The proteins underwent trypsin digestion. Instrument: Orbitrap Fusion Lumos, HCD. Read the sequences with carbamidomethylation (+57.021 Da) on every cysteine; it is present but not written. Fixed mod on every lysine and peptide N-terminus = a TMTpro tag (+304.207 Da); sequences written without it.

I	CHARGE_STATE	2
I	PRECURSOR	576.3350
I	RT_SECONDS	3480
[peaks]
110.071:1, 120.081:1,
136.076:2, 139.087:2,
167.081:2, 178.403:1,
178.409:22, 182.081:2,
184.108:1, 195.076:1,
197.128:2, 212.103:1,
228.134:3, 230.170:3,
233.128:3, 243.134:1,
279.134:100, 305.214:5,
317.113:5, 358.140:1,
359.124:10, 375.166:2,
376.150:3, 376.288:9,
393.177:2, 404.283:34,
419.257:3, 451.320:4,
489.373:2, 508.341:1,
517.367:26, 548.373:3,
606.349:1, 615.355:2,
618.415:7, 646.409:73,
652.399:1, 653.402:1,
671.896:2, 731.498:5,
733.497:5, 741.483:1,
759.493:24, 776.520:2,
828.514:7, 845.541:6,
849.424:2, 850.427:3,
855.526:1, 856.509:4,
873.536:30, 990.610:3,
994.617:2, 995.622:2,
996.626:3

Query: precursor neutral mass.
By the relation M = (m/z − 1.00728) × 2, M is 1150.655 Da.

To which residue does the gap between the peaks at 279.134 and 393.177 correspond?
Gap 114.043: asparagine (N), residue mass 114.043.

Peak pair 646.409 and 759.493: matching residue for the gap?
With a residue mass of 113.084, leucine or isoleucine (L/I) matches the gap of 113.084.

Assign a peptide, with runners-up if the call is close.
VIEINPY
Conf.: 0.99

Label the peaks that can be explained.
182.081 y1; 279.134 y2; 393.177 y3; 404.283 b1; 517.367 b2; 646.409 b3; 759.493 b4; 873.536 b5; 375.166 y3-H2O; 376.150 y3-NH3; 741.483 b4-H2O; 855.526 b5-H2O; 856.509 b5-NH3; 376.288 a1; 489.373 a2; 618.415 a3; 731.498 a4; 845.541 a5; 184.108 internal NP-CO; 212.103 internal NP; 228.134 internal IN; 243.134 internal IE; 136.076 Imm-Y; 305.214 tag ion